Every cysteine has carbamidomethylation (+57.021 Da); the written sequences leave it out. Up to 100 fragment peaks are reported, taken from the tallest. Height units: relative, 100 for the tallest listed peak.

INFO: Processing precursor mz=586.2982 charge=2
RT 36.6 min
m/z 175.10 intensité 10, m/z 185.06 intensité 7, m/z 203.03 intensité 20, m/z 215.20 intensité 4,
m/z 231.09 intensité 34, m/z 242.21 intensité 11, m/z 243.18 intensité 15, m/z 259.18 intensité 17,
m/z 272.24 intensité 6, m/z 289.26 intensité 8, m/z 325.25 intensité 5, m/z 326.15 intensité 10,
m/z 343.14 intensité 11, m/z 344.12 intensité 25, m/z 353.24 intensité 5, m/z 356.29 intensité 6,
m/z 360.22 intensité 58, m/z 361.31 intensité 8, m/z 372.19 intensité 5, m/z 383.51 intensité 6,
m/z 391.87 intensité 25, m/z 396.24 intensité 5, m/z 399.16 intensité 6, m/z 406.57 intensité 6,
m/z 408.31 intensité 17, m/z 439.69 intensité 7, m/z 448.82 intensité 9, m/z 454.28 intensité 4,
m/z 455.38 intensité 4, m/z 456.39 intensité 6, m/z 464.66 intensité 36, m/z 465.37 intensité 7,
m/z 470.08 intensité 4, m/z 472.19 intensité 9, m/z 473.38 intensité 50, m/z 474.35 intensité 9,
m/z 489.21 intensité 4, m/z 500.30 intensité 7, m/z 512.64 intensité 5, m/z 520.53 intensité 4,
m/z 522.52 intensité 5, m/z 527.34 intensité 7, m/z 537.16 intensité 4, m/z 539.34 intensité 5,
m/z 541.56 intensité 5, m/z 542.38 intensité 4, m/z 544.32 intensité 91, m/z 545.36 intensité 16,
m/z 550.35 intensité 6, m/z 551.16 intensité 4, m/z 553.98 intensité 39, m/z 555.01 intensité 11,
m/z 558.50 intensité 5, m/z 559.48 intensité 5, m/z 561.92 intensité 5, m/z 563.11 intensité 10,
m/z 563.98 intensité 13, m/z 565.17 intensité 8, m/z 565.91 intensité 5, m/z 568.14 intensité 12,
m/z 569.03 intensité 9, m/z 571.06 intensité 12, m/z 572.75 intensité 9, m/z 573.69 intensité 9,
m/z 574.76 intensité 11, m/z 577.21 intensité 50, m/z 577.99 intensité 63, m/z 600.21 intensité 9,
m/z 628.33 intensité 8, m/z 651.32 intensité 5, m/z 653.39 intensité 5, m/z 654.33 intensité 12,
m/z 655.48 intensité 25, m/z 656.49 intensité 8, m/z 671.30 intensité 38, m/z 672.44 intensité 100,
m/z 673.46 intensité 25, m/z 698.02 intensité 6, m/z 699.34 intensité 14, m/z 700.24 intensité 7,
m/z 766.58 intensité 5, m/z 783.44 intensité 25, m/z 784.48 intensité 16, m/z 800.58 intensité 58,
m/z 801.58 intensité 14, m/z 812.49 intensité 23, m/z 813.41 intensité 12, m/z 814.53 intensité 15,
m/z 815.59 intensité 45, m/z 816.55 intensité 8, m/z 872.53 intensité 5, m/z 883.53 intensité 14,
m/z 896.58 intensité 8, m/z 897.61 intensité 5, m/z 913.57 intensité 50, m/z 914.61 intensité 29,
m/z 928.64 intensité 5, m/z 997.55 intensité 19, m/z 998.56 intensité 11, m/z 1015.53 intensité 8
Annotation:
m/z 175.10: y1
m/z 231.09: a2
m/z 259.18: b2
m/z 272.24: y2-NH3
m/z 289.26: y2
m/z 360.22: y3
m/z 361.31: y3 M+1
m/z 372.19: b3
m/z 456.39: y4-NH3
m/z 472.19: a4
m/z 473.38: y4
m/z 474.35: y4 M+1
m/z 500.30: b4
m/z 527.34: y5-NH3
m/z 544.32: y5
m/z 545.36: y5 M+1
m/z 577.21: prec-H2O++
m/z 628.33: b5
m/z 672.44: y6
m/z 673.46: y6 M+1
m/z 699.34: b6
m/z 700.24: b6 M+1
m/z 783.44: y7-NH3
m/z 784.48: y7-NH3 M+1
m/z 800.58: y7
m/z 801.58: y7 M+1
m/z 812.49: b7
m/z 813.41: b7 M+1
m/z 883.53: b8
m/z 896.58: y8-NH3
m/z 897.61: y8-NH3 M+1
m/z 913.57: y8
m/z 914.61: y8 M+1
m/z 997.55: b9
m/z 998.56: b9 M+1
Candidates, best first:
#1 M[Oxidation]E[Dehydrated]LQQAIANR	highly likely, 90%
Modified residues: oxidation on M1 and dehydration on E2 | Precursor mass error: +0.3 ppm | Explained intensity: 53% | Protein: Nitroreductase family protein (NWMN_0773, A0A0H3KBN0) | Residues: 1-10 | Observed mass: 1170.582 Da

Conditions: The material is from Staphylococcus aureus subsp. aureus str. Newman. Conditions of this sample: strain: Newman; material: cells; medium: chemically defined medium without methionine; treatment: methionine addition after methionine deprivation; dose: 10 mM methionine; time: 60 min after methionine addition; method: Orbitrap Elite, label-free. Cleaved with trypsin. Spectra were acquired by CID fragmentation. Fragment m/z values are accurate only to about 0.5.